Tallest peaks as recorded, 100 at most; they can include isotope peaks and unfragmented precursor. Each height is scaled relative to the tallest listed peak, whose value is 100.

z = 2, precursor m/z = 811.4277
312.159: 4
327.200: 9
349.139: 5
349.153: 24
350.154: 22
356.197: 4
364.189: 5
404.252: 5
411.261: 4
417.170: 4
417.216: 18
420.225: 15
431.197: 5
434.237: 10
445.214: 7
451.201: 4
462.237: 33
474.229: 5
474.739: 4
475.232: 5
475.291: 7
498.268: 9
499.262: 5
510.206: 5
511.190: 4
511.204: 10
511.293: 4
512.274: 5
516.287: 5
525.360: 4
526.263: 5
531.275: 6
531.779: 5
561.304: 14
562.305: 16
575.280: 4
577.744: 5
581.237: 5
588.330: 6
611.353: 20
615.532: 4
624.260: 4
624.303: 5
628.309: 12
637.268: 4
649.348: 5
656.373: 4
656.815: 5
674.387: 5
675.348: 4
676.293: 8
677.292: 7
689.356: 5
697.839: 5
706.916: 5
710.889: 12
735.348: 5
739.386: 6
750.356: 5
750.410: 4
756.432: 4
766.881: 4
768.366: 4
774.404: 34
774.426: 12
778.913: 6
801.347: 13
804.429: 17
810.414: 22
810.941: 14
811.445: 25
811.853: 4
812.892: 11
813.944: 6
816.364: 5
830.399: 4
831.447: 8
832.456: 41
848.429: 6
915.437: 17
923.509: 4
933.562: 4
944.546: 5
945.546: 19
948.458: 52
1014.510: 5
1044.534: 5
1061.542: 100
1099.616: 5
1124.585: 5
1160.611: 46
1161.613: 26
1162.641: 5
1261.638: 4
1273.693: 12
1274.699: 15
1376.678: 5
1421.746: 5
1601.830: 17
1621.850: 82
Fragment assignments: y4+ = 498.268, y5+ +L = 611.353, y6+ +Y = 774.404, y7+ +C(pam) = 948.458, y7++ = 474.739, y8+ +L = 1061.542, y8++ = 531.275, y9+ +V = 1160.611, y10+ +L = 1273.693, y11++ +F = 710.889, b3+ +SNF = 349.153, b4+ +L = 462.237, b5+ +V = 561.304, b6+ +L = 674.387, b7+ +C(pam) = 848.429, b9+ +YL = 1124.585, b10+ +H = 1261.638, b11+ +D = 1376.678, y8-NH3+ = 1044.534, b4-NH3+ = 445.214, b6-H2O+ = 656.373, a4+ = 434.237, parent+ = 1621.850, internal LC(pam)Y = 451.201, y8++ 13C = 531.779, y9+ 13C = 1161.613, y10+ 13C = 1274.699
First choice: SNFLVLC(pam)YLHDVK (prob. 99%)
Modifications: propionamide on C7; Formula: C75H116N18O20S; Calculated mass: 1620.8334 Da; Bond coverage: 10 of 12; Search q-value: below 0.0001; Observed mass: 1620.841 Da; Residues the ladder does not order: S1-N2, V12-K13

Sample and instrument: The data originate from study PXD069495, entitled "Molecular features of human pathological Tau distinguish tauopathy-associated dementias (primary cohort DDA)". The sample was sourced from Homo sapiens. Pathological Tau was isolated from post-mortem brains of people with different tauopathies (Alzheimer disease, familial AD, chronic traumatic encephalopathy, corticobasal degeneration, Pick's disease, progressive supranuclear palsy, dementia with Lewy bodies) and healthy controls to map disease-specific post-translational modifications. This subset holds data-dependent acquisition runs of sarkosyl-insoluble Tau fractions from Alzheimer disease and chronic traumatic encephalopathy cases. Sample conditions: material: cerebral cortex; clinical group: chronic traumatic encephalopathy; extract: sarkosyl-insoluble fraction. The peptides come from proteins digested with trypsin. Data acquired on timsTOF Pro.